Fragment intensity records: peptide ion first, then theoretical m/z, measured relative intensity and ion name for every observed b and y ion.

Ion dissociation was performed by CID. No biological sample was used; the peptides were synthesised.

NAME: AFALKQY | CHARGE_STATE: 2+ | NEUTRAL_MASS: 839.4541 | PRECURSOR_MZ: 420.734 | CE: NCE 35
#mass/charge | intensity | assignment
182.081 | 0.110 | y1
219.113 | 0.440 | b2
290.150 | 0.160 | b3
310.140 | 0.020 | y2
311.682 | 0.020 | y5(2+)
385.216 | 0.050 | y6(2+)
403.234 | 0.100 | b4
438.235 | 0.140 | y3
531.329 | 0.020 | b5
551.319 | 0.240 | y4
622.356 | 1.000 | y5
659.388 | 0.160 | b6
769.424 | 0.010 | y6
$$$$

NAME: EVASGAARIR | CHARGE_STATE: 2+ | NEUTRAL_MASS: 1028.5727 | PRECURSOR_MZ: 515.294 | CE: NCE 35
#mass/charge | intensity | assignment
175.119 | 0.240 | y1
229.118 | 0.090 | b2
288.203 | 0.100 | y2
293.693 | 0.030 | y5(2+)
300.155 | 0.030 | b3
322.204 | 0.050 | y6(2+)
365.720 | 0.130 | y7(2+)
371.696 | 0.020 | b8(2+)
387.187 | 0.020 | b4
401.238 | 0.230 | y8(2+)
428.238 | 0.030 | b9(2+)
444.209 | 0.080 | b5
450.772 | 1.000 | y9(2+)
586.378 | 0.050 | y5
643.400 | 0.120 | y6
730.432 | 0.110 | y7
742.384 | 0.140 | b8
801.469 | 0.120 | y8
855.468 | 0.220 | b9
$$$$

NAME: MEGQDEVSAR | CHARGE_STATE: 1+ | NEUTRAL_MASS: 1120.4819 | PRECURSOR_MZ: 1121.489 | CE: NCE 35
#mass/charge | intensity | assignment
333.188 | 0.010 | y3
432.257 | 0.160 | y4
446.170 | 0.020 | b4
561.299 | 0.560 | y5
676.326 | 0.040 | y6
690.240 | 0.030 | b6
789.308 | 0.020 | b7
861.406 | 1.000 | y8
876.340 | 0.020 | b8
947.378 | 0.030 | b9
$$$$

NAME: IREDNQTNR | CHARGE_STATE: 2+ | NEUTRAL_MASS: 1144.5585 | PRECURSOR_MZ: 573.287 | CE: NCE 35
#mass/charge | intensity | assignment
175.119 | 0.244 | y1
270.192 | 0.154 | b2
289.162 | 0.051 | y2
314.656 | 0.026 | b5(2+)
374.173 | 0.577 | y6(2+)
378.685 | 0.051 | b6(2+)
399.235 | 0.077 | b3
429.209 | 0.013 | b7(2+)
438.694 | 0.064 | y7(2+)
486.231 | 0.333 | b8(2+)
514.262 | 0.910 | b4
516.745 | 0.192 | y8(2+)
518.268 | 0.103 | y4
628.305 | 0.218 | b5
632.311 | 1.000 | y5
747.338 | 0.167 | y6
756.363 | 0.179 | b6
857.411 | 0.038 | b7
876.381 | 0.385 | y7
971.454 | 0.090 | b8
$$$$

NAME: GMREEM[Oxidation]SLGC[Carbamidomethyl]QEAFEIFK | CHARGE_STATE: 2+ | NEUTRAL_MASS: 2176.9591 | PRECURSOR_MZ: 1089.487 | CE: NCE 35
#mass/charge | intensity | assignment
407.265 | 0.333 | y3
536.308 | 0.333 | y4
603.255 | 0.667 | b5
683.376 | 0.667 | y5
750.291 | 0.667 | b6
754.413 | 1.000 | y6
837.323 | 0.333 | b7
883.456 | 0.333 | y7
886.358 | 1.000 | b15(2+)
917.405 | 0.333 | y15(2+)
942.900 | 0.333 | b16(2+)
950.407 | 1.000 | b8
1007.428 | 0.667 | b9
1016.434 | 0.667 | b17(2+)
1060.976 | 0.333 | y17(2+)
1167.459 | 0.333 | b10
1228.567 | 1.000 | y10
1295.518 | 0.333 | b11
1424.560 | 1.000 | b12
1495.597 | 0.667 | b13
1575.718 | 0.333 | y13
1642.666 | 0.667 | b14
1771.708 | 1.000 | b15
1884.792 | 1.000 | b16
$$$$

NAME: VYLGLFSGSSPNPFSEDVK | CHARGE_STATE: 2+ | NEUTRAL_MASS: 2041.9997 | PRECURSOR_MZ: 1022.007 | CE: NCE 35
#mass/charge | intensity | assignment
361.208 | 0.050 | y3
433.245 | 0.040 | b4
490.251 | 0.060 | y4
546.329 | 0.100 | b5
577.283 | 0.170 | y5
675.812 | 0.050 | y13(2+)
693.397 | 0.190 | b6
724.351 | 0.030 | y6
749.346 | 0.050 | y14(2+)
780.429 | 0.080 | b7
805.888 | 0.020 | y15(2+)
821.404 | 0.490 | y7
834.399 | 0.070 | y16(2+)
837.451 | 0.120 | b8
890.941 | 0.470 | y17(2+)
924.483 | 0.160 | b9
935.447 | 0.040 | y8
972.473 | 0.040 | y18(2+)
1011.515 | 0.100 | b10
1032.500 | 1.000 | y9
1119.532 | 0.670 | y10
1206.564 | 0.300 | y11
1222.610 | 0.190 | b12
1263.585 | 0.650 | y12
1350.617 | 0.730 | y13
1466.731 | 0.100 | b14
1497.686 | 0.440 | y14
1553.763 | 0.040 | b15
1610.770 | 0.040 | y15
1667.791 | 0.090 | y16
1682.806 | 0.070 | b16
1780.875 | 0.030 | y17
1797.833 | 0.060 | b17
1896.901 | 0.070 | b18
$$$$

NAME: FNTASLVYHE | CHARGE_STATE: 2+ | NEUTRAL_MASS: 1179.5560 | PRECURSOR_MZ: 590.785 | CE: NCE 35
#mass/charge | intensity | assignment
262.119 | 0.640 | b2
285.119 | 0.140 | y2
363.166 | 0.250 | b3
374.187 | 0.010 | y6(2+)
434.203 | 0.160 | b4
448.183 | 0.540 | y3
460.230 | 0.050 | y8(2+)
517.259 | 0.350 | b9(2+)
521.235 | 0.060 | b5
547.251 | 0.600 | y4
634.320 | 0.120 | b6
660.335 | 0.310 | y5
733.388 | 0.090 | b7
747.367 | 0.900 | y6
818.404 | 0.500 | y7
896.451 | 0.040 | b8
919.452 | 1.000 | y8
1033.510 | 0.140 | b9
$$$$

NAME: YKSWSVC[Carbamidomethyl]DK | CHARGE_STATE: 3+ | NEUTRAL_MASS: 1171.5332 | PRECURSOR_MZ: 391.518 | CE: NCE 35
#mass/charge | intensity | assignment
147.113 | 0.070 | y1
211.589 | 0.050 | y3(2+)
261.123 | 0.200 | y4(2+)
262.140 | 0.070 | y2
283.142 | 0.150 | b4(2+)
292.166 | 0.060 | b2
304.639 | 0.150 | y5(2+)
326.658 | 0.240 | b5(2+)
376.192 | 0.180 | b6(2+)
379.198 | 0.050 | b3
422.170 | 1.000 | y3
441.195 | 0.080 | y7(2+)
456.208 | 0.020 | b7(2+)
505.242 | 0.220 | y8(2+)
513.721 | 0.400 | b8(2+)
521.239 | 0.540 | y4
565.277 | 0.090 | b4
608.271 | 0.180 | y5
652.309 | 0.170 | b5
751.377 | 0.010 | b6
$$$$

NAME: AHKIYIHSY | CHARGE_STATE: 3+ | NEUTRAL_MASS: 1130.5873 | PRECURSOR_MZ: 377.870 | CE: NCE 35
#mass/charge | intensity | assignment
182.081 | 0.257 | y1
209.103 | 0.351 | b2
225.645 | 0.041 | b4(2+)
269.113 | 0.419 | y2
307.176 | 0.054 | b5(2+)
337.198 | 0.081 | b3
341.663 | 0.054 | y5(2+)
363.719 | 0.054 | b6(2+)
398.205 | 0.027 | y6(2+)
406.172 | 0.054 | y3
432.248 | 1.000 | b7(2+)
450.282 | 0.054 | b4
462.253 | 0.230 | y7(2+)
475.764 | 0.473 | b8(2+)
519.256 | 0.108 | y4
530.782 | 0.500 | y8(2+)
613.346 | 0.014 | b5
682.320 | 0.054 | y5
726.430 | 0.027 | b6
795.404 | 0.014 | y6
$$$$

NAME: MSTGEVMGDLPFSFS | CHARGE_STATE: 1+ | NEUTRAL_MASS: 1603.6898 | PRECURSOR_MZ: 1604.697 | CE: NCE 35
#mass/charge | intensity | assignment
584.271 | 0.270 | y5
605.260 | 0.060 | b6
697.356 | 0.320 | y6
736.300 | 0.060 | b7
793.322 | 0.050 | b8
812.383 | 0.010 | y7
869.404 | 0.150 | y8
908.349 | 0.170 | b9
1000.444 | 0.340 | y9
1021.433 | 1.000 | b10
1099.513 | 0.120 | y10
1118.486 | 0.050 | b11
1228.555 | 0.010 | y11
1265.554 | 0.360 | b12
1285.577 | 0.070 | y12
1352.586 | 0.360 | b13
1386.625 | 0.160 | y13
1473.657 | 0.020 | y14
1499.655 | 0.930 | b14
$$$$

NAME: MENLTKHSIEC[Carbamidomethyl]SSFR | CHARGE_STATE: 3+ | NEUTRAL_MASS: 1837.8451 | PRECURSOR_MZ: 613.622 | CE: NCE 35
#mass/charge | intensity | assignment
261.090 | 0.160 | b2
322.187 | 0.030 | y2
328.645 | 0.020 | y5(2+)
359.184 | 0.010 | b6(2+)
375.133 | 0.120 | b3
393.166 | 0.020 | y6(2+)
409.219 | 0.050 | y3
427.713 | 0.030 | b7(2+)
449.708 | 0.020 | y7(2+)
471.229 | 0.120 | b8(2+)
488.217 | 0.100 | b4
493.224 | 0.040 | y8(2+)
496.251 | 0.160 | y4
527.771 | 0.200 | b9(2+)
561.753 | 0.240 | y9(2+)
589.265 | 0.050 | b5
592.292 | 0.120 | b10(2+)
625.801 | 0.070 | y10(2+)
656.282 | 0.300 | y5
672.308 | 0.040 | b11(2+)
676.325 | 0.400 | y11(2+)
715.824 | 0.030 | b12(2+)
717.360 | 0.020 | b6
732.867 | 0.250 | y12(2+)
759.340 | 0.020 | b13(2+)
785.325 | 0.480 | y6
789.888 | 1.000 | y13(2+)
832.874 | 0.020 | b14(2+)
854.419 | 0.330 | b7
898.409 | 0.110 | y7
941.451 | 0.020 | b8
985.441 | 0.130 | y8
1054.535 | 0.010 | b9
1122.500 | 0.090 | y9
$$$$